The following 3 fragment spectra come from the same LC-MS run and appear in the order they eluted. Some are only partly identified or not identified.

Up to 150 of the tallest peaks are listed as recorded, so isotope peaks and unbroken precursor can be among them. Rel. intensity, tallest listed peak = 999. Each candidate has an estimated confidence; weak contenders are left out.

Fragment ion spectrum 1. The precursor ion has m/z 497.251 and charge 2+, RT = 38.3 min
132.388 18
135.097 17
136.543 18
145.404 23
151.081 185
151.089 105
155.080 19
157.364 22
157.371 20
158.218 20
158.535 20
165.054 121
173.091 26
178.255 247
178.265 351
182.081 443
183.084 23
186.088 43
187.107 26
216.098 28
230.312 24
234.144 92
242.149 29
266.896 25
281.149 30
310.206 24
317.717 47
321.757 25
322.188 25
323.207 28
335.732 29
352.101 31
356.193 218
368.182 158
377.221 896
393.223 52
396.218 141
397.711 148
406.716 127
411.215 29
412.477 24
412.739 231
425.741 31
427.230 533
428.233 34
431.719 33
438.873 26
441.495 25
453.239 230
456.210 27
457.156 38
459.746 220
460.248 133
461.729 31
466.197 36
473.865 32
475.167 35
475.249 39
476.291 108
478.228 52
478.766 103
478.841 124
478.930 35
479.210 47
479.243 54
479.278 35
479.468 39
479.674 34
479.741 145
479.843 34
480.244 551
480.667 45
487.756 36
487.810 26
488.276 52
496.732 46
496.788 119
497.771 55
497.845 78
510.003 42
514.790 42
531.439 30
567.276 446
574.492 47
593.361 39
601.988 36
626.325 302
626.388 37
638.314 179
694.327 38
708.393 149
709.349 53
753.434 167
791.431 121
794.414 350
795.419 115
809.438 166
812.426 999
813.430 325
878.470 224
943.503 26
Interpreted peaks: y1 = 182.081, y2 = 281.149, y3 = 368.182, y5 = 567.276, y6 = 638.314, y7 = 709.349, b5 = 356.193, b6 = 427.230, b8 = 626.325, b10 = 812.426, y4-H2O = 478.228, y4-NH3 = 479.210, b10-H2O = 794.414, y1 13C = 183.084, b6 13C = 428.233, b10-H2O 13C = 795.419, b10 13C = 813.430
Interpretation: AAAAAAAQSVY
Probability correct: 90%
Not ruled out: n/a
Mods: none | Stretches of unproven order: A7-Q8

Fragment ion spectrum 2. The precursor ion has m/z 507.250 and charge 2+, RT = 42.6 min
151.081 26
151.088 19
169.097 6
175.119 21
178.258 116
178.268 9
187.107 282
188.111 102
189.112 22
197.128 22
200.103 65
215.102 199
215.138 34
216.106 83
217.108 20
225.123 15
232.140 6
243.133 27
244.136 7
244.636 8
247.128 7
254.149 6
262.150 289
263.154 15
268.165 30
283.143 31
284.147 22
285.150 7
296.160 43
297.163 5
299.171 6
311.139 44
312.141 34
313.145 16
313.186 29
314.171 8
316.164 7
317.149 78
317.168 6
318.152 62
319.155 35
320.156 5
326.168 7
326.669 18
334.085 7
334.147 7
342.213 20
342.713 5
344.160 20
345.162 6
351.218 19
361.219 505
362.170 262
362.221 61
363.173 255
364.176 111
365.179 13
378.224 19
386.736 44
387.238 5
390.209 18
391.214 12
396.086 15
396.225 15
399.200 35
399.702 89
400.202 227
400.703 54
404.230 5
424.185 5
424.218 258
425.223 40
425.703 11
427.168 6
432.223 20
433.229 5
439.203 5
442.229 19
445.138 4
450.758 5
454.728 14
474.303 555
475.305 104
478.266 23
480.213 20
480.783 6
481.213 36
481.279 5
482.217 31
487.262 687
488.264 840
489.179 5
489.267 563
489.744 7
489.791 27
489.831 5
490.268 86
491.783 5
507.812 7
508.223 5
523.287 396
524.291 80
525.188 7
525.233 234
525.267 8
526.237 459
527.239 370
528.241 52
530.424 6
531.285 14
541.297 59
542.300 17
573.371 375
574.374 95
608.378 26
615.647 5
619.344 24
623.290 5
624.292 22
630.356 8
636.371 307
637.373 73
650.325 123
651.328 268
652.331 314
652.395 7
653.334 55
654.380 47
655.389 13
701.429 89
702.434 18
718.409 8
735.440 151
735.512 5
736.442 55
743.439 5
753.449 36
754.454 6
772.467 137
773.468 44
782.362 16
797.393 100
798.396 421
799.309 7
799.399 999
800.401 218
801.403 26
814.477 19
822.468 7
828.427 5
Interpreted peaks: -
Interpretation: none found
A peptide near this m/z would explain some peaks: ELAQVIVSR, charge 2, m/z 507.80; its peaks: y1 = 175.119, b2 = 243.133, y2 = 262.150, b3 = 314.171, y3 = 361.219, b4 = 442.229, y4 = 474.303, b5 = 541.297, y5 = 573.371, b6 = 654.380, y6 = 701.429, b7 = 753.449, y7 = 772.467

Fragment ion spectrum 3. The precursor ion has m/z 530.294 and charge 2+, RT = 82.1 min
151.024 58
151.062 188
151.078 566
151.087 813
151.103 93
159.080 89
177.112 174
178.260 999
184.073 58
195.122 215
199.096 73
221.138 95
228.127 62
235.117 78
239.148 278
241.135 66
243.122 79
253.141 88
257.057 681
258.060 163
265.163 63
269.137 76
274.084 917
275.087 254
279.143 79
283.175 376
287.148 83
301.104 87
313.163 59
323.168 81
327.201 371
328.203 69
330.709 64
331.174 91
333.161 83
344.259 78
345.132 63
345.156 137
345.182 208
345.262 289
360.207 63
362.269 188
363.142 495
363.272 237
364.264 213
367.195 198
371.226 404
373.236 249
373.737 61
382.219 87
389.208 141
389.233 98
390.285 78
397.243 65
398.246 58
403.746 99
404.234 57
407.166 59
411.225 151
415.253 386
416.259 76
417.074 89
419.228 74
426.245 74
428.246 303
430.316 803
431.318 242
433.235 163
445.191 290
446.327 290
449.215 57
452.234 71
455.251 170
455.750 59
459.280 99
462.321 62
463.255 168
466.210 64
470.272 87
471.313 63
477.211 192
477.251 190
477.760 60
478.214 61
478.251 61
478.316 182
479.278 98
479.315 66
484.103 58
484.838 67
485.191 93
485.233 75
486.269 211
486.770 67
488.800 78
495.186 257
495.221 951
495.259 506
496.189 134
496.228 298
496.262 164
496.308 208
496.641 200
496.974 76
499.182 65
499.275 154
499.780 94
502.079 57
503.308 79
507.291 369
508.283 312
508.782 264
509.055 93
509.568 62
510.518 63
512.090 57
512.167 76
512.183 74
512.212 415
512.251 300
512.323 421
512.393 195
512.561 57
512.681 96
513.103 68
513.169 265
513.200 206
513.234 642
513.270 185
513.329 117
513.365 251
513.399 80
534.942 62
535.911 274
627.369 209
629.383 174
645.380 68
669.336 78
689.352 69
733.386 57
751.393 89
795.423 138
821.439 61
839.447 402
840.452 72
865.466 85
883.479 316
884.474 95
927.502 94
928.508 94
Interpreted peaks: -
Interpretation: no confident match

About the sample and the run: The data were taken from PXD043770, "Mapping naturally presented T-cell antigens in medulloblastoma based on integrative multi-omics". Taxonomy: Homo sapiens. Conditions of this sample: material: brain tumor tissue; clinical group: medulloblastoma; extract: HLA class I immunoprecipitation (W6/32). Note that the peptides were measured with no protease digestion. The instrument was Orbitrap Fusion Lumos, and the fragmentation method was CID.